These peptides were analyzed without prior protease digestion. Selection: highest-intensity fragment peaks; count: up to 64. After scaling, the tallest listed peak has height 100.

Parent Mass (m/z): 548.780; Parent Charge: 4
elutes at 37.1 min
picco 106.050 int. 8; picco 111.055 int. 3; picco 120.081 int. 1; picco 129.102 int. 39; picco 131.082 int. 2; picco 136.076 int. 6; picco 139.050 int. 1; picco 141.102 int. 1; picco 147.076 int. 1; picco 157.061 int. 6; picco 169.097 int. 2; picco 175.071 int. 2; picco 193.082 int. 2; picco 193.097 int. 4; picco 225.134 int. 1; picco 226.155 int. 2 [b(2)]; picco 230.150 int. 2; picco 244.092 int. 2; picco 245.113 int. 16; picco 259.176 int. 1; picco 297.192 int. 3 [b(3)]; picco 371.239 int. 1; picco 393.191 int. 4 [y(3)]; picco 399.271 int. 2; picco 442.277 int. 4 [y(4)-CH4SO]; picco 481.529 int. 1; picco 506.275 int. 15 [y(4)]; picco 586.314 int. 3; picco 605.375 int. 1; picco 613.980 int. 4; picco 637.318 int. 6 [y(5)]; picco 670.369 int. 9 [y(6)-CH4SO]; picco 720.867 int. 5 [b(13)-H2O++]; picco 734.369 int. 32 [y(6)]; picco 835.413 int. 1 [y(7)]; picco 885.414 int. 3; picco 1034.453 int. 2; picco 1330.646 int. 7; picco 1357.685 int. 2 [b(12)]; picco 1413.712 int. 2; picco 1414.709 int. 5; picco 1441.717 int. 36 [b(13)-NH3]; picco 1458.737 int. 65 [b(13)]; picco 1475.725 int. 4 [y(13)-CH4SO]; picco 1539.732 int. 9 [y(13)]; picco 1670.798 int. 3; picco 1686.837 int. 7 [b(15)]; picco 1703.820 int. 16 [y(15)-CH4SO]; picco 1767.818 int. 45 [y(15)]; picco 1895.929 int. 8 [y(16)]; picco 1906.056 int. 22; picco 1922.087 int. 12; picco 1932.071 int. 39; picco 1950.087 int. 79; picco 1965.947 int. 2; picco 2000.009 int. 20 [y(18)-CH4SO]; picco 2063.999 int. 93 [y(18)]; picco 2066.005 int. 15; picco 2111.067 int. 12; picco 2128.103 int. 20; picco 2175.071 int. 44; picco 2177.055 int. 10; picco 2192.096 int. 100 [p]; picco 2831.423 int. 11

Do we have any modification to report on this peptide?
Yes. Modification entry: oxidation on M17.

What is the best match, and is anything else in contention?
#1 KPAKPMSQMRMATPMLM(ox)RA | 0.99

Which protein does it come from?
Ia antigen-associated invariant chain (CD74, A0A3Q1MEG8), residues 83 to 101 (shared; other genes: 1).

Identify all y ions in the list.
y3, y4, y5, y6, y7, y13, y15, y16 and y18.

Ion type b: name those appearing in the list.
b2, b3, b12, b13 and b15.

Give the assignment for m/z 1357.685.
That peak, m/z 1357.685, is b(12): the first 12 residues (KPAKPMSQMRMA), charge 1+.